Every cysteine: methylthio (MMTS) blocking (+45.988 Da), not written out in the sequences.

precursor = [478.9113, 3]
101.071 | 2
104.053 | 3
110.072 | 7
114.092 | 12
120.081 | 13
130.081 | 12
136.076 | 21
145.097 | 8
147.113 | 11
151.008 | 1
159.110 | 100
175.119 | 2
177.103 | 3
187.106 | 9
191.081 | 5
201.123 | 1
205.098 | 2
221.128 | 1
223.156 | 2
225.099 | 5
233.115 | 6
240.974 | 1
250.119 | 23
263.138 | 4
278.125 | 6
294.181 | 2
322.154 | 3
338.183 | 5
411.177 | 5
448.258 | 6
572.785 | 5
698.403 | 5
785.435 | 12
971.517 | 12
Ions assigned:
  147.113 y1
  448.258 y4
  698.403 y6
  785.435 y7
  971.517 y8
  187.106 b2
  159.110 a2
  225.099 int SH
  338.183 int SHL
  411.177 int WSH
  104.053 immonium M
  110.072 immonium H
  136.076 immonium Y
Best candidate: SVNYWSHLLGMK - 99%
Modified residues: none
Monoisotopic mass: 1433.7126 Da
Intensity explained: 64%
Bonds covered: 6 of 11
Protein match: Glyoxalase domain-containing protein 4 (GLOD4, A0A8V1AKQ0)
Location: 163-174
Precursor neutral mass: 1433.712 Da
Order taken from the database: S1-V2, N3-Y4, H7-L8, L9-M11

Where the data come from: Sample source (organism): Gallus gallus. Sample details: strain: specific-pathogen-free White Leghorn; material: spleen; time: 4 days post-infection. Protease: trypsin. The mass spectrometer was Q Exactive.